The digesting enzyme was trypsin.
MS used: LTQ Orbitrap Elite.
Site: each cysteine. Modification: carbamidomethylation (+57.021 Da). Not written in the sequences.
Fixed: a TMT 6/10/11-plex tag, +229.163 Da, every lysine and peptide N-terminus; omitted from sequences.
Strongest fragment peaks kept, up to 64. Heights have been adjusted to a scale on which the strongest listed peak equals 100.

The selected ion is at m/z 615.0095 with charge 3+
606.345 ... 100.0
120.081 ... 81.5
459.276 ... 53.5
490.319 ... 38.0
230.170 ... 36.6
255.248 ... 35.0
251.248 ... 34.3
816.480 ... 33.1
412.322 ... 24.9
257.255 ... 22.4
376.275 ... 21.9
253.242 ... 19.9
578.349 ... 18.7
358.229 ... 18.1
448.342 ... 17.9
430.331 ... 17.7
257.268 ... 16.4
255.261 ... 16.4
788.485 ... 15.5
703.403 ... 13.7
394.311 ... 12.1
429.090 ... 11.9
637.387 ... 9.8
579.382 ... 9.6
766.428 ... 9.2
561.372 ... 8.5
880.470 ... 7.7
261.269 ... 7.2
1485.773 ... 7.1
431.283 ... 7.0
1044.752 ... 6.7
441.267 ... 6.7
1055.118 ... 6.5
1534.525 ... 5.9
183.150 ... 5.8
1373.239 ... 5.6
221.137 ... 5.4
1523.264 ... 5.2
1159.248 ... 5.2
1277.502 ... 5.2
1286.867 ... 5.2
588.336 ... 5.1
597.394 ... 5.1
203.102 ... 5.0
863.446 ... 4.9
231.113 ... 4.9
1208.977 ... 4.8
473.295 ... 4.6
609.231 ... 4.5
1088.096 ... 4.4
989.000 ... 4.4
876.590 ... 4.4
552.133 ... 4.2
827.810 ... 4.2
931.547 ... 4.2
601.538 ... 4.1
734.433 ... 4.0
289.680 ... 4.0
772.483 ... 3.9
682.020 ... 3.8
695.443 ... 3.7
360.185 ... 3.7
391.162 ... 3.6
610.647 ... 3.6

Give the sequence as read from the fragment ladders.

The precursor sits at m/z 615.0095 with charge 3+, so the neutral mass is 1842.007 Da.

y ions, from the C-terminus, starting at water plus a proton (19.018):
y1 376.275: +357.257 = K(+229.16)
y2 490.319: +114.044 = N
y3 637.387: +147.068 = F
y4 766.428: +129.041 = E
y5 880.470: +114.042 = N
From the final y ion to the whole peptide (MH+): 962.54 = residues not identified by this step

b ions in order from the N-terminus, measured from a proton (1.007):
b1 358.229: +357.222 = Q with the terminal +229.16
b2 459.276: +101.047 = T
b3 606.345: +147.069 = F
b4 703.403: +97.058 = P
b5 816.480: +113.077 = L/I

Given the precursor mass, the b ion at 816.480 and the y ion at 880.470 break bonds that are 147.07 apart: F

QTFPLFNEFNK, calculated mass 1842.008 Da, is the peptide that was matched. The ladders do not distinguish L from I.

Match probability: 0.99
Peak annotations:
  120.081 imm. F
  230.170 whole tag
  358.229 b1
  376.275 y1
  391.162 int FNE
  431.283 a2
  441.267 b2-H2O
  459.276 b2
  473.295 y2-NH3
  490.319 y2
  578.349 a3
  588.336 b3-H2O
  606.345 b3
  637.387 y3
  703.403 b4
  766.428 y4
  788.485 a5
  816.480 b5
  863.446 y5-NH3
  880.470 y5